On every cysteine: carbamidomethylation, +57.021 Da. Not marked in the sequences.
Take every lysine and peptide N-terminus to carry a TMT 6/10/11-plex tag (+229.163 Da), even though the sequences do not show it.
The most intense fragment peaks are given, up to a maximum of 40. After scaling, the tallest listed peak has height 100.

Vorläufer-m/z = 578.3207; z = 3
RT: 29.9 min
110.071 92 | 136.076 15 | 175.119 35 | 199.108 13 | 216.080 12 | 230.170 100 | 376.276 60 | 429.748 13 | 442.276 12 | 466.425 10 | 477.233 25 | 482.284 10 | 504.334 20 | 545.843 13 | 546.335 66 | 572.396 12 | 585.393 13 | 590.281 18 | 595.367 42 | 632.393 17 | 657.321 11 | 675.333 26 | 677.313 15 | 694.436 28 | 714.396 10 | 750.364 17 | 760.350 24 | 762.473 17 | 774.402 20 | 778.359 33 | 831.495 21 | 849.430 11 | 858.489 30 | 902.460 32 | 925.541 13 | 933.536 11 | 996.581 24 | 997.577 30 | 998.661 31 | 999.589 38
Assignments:
y1 +R 175.119
y4 +VAH 482.284
y5 +L 595.367
y6 +V 694.436
y7 +H 831.495
b2 +SC 477.233
b4 +PT 675.333
b5 +V 774.402
b6 +Q 902.460
b4-H2O 657.321
imm. H 110.071
tag ion 230.170
Top candidate: SCPTVQHVLVAHR [99%]
Formula: C72[13C]4H126N23[15N]O20S
Matched intensity: 43%
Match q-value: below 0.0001
Protein match: Acetyl-coenzyme A synthetase 2-like, mitochondrial (Acss1, Q99NB1)
Residues: 234-246
Probable second peptide in the scan: GMGDSTVPEQQK/3 at m/z 578.97, with y1 376.276, y2 504.334, b4 590.281, y3 632.393, b5 677.313, b6 778.359, y5 858.489

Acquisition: Origin (species): Mus musculus. Sample conditions: strain: C57BL/6N; sex: male and female mixed in TMT set. The peptides come from proteins digested with trypsin. Tandem mass spectra were obtained on Orbitrap Exploris 240 by means of HCD fragmentation.